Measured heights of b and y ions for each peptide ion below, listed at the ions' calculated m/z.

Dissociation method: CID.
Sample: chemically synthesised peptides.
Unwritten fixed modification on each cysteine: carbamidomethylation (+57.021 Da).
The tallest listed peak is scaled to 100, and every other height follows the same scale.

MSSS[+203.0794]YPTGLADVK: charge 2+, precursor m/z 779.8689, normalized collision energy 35
246.18 5 [y2]
361.21 4 [y3]
432.25 11 [y4]
482.26 2 [y9^2+]
545.33 3 [y5]
602.35 7 [y6]
627.32 3 [y10^2+]
670.83 8 [y11^2+]
703.40 4 [y7]
714.35 1 [y12^2+]
759.29 8 [b5]
800.45 100 [y8]
856.34 1 [b6]
957.39 2 [b7]
963.51 16 [y9]
1014.41 1 [b8]
1253.63 1 [y10]
1313.56 9 [b11]
1340.66 3 [y11]
1412.62 1 [b12]

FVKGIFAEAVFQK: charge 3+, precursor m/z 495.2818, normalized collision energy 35
147.11 3 [y1]
247.14 10 [b2]
261.16 7 [y4^2+]
273.18 2 [b5^2+]
275.17 10 [y2]
296.68 13 [y5^2+]
346.71 16 [b6^2+]
361.20 20 [y6^2+]
375.24 10 [b3]
382.23 46 [b7^2+]
396.72 46 [y7^2+]
422.24 93 [y3]
432.26 36 [b4]
446.75 85 [b8^2+]
470.25 30 [y8^2+]
482.27 66 [b9^2+]
521.31 100 [y4]
526.79 7 [y9^2+]
531.80 71 [b10^2+]
545.34 33 [b5]
555.30 16 [y10^2+]
592.35 100 [y5]
605.34 28 [b11^2+]
619.35 43 [y11^2+]
668.88 3 [y12^2+]
669.37 49 [b12^2+]
692.41 46 [b6]
721.39 48 [y6]
763.45 31 [b7]
792.43 11 [y7]
892.49 16 [b8]
963.53 13 [b9]
1062.60 2 [b10]

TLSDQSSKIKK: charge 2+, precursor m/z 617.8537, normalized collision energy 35
215.14 15 [b2]
275.21 9 [y2]
302.17 3 [b3]
388.29 8 [y3]
409.76 7 [y7^2+]
417.20 10 [b4]
467.27 6 [y8^2+]
510.79 100 [y9^2+]
516.39 7 [y4]
544.80 11 [b10^2+]
545.26 6 [b5]
567.33 13 [y10^2+]
603.42 9 [y5]
632.29 2 [b6]
690.45 20 [y6]
719.32 3 [b7]
818.51 26 [y7]
847.42 8 [b8]
933.54 12 [y8]
960.50 38 [b9]
1020.57 56 [y9]
1088.59 31 [b10]

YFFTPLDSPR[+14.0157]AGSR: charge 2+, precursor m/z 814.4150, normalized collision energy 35
311.14 10 [b2]
319.17 1 [y3]
372.71 36 [y7^2+]
390.21 7 [y4]
458.21 6 [b3]
535.29 16 [y10^2+]
559.26 11 [b4]
560.33 5 [y5]
585.81 5 [y11^2+]
655.33 1 [b11^2+]
656.31 1 [b5]
657.38 4 [y6]
659.35 11 [y12^2+]
683.84 5 [b12^2+]
727.36 10 [b13^2+]
732.88 3 [y13^2+]
744.41 100 [y7]
769.39 4 [b6]
859.44 2 [y8]
884.42 23 [b7]
972.52 2 [y9]
1069.57 7 [y10]
1170.62 1 [y11]
1238.62 2 [b10]
1317.69 1 [y12]
1453.71 3 [b13]

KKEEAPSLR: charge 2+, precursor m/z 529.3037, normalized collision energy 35
175.12 36 [y1]
257.20 15 [b2]
258.14 100 [b4^2+]
272.17 9 [y5^2+]
288.20 74 [y2]
336.69 1 [y6^2+]
342.19 10 [b6^2+]
375.24 2 [y3]
385.71 5 [b7^2+]
386.24 5 [b3]
401.21 59 [y7^2+]
442.25 7 [b8^2+]
465.26 3 [y8^2+]
472.29 27 [y4]
515.28 16 [b4]
543.32 6 [y5]
586.32 4 [b5]
672.37 98 [y6]
683.37 6 [b6]
770.40 36 [b7]
801.41 15 [y7]
883.49 45 [b8]
929.51 5 [y8]

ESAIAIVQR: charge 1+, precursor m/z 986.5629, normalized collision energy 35
303.18 2 [y2]
401.20 2 [b4]
402.25 6 [y3]
472.24 15 [b5]
515.33 5 [y4]
585.32 10 [b6]
586.37 6 [y5]
684.39 6 [b7]
699.45 6 [y6]
770.49 9 [y7]
812.45 2 [b8]
857.52 100 [y8]

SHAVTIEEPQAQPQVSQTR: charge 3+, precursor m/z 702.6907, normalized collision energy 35
276.17 3 [y2]
395.20 2 [b4]
404.23 3 [y3]
408.22 43 [y7^2+]
472.25 4 [y8^2+]
491.26 22 [y4]
507.77 4 [y9^2+]
546.77 5 [b10^2+]
571.80 1 [y10^2+]
582.29 29 [b11^2+]
590.33 13 [y5]
609.34 4 [b6]
620.33 44 [y11^2+]
646.32 62 [b12^2+]
684.85 9 [y12^2+]
694.84 2 [b13^2+]
718.38 3 [y6]
738.38 7 [b7]
749.37 4 [y13^2+]
758.87 4 [b14^2+]
808.41 27 [b15^2+]
815.44 100 [y7]
851.92 3 [b16^2+]
856.43 2 [y15^2+]
867.42 28 [b8]
915.95 10 [b17^2+]
943.50 13 [y8]
966.48 3 [b18^2+]
1014.53 4 [y9]
1092.53 6 [b10]
1163.57 3 [b11]
1291.63 17 [b12]

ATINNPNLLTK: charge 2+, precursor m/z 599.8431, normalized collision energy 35
248.16 21 [y2]
286.18 1 [b3]
361.24 17 [y3]
400.22 10 [b4]
457.26 2 [y8^2+]
474.33 5 [y4]
514.26 90 [b5]
564.32 8 [y10^2+]
588.37 3 [y5]
685.42 100 [y6]
725.36 2 [b7]
799.47 38 [y7]
838.44 6 [b8]
913.51 47 [y8]
951.53 11 [b9]
1026.59 8 [y9]
1052.57 6 [b10]

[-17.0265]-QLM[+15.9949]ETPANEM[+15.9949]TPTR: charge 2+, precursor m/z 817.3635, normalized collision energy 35
276.17 1 [y2]
372.16 21 [b3]
373.22 16 [y3]
474.27 7 [y4]
501.20 11 [b4]
516.74 3 [y9^2+]
567.27 3 [y10^2+]
602.25 49 [b5]
621.30 6 [y5]
699.30 2 [b6]
705.31 4 [y12^2+]
750.35 10 [y6]
761.85 3 [y13^2+]
770.34 5 [b7]
864.39 11 [y7]
884.38 2 [b8]
935.43 3 [y8]
1013.42 6 [b9]
1032.48 100 [y9]
1133.53 9 [y10]
1160.46 3 [b10]
1261.51 6 [b11]
1262.57 6 [y11]
1459.61 3 [b13]